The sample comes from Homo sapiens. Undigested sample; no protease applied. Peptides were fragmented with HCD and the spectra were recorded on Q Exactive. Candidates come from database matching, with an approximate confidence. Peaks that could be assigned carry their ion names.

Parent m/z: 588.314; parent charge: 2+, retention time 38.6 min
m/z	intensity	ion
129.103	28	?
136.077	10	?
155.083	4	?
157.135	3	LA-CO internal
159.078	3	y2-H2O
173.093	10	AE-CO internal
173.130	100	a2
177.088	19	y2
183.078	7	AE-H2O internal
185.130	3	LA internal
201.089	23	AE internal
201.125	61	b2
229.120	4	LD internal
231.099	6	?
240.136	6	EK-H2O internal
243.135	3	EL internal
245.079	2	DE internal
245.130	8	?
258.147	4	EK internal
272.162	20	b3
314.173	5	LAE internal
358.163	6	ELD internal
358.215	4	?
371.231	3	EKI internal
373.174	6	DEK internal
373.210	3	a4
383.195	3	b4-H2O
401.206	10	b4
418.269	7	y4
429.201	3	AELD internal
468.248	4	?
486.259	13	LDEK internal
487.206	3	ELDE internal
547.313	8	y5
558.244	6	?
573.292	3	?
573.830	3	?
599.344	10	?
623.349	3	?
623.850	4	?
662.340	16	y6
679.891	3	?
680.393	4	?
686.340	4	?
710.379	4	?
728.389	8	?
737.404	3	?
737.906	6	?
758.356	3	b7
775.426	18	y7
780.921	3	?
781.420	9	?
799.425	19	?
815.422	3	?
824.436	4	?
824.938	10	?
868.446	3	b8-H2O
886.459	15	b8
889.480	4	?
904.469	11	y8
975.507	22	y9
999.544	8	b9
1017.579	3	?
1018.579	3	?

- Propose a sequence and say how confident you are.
  1) SLAELDEKISA 99%